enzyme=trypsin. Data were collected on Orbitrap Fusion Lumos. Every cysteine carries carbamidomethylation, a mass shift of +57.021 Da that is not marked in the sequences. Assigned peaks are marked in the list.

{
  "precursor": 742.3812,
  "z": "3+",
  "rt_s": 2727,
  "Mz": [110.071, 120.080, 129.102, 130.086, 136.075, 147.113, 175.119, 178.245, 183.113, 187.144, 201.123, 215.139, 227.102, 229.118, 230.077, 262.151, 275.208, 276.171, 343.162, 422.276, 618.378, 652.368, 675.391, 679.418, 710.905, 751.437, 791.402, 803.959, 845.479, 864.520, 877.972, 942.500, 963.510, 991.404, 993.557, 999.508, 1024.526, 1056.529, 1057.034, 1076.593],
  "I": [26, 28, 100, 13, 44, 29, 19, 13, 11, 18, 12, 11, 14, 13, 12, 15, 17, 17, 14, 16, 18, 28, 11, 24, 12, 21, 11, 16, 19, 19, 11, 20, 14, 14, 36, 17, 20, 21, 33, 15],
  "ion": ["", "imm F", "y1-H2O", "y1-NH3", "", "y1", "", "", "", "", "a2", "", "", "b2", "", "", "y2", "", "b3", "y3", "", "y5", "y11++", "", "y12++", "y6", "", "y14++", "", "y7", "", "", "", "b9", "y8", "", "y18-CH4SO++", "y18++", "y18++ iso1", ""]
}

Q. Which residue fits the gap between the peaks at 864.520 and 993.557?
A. Subtraction gives 129.037, which matches the residue mass of glutamate (E) (129.043).

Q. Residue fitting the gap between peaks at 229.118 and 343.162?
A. The spacing comes out at 114.044. That corresponds to asparagine (N), residue mass 114.043.

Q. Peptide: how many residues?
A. 19 residues.

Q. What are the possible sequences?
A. LDNEM(+15.99)SVADLKELVTEFKK
Est. probability: 99%
Lower-ranked matches: none found

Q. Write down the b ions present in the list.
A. b2, b3 and b9.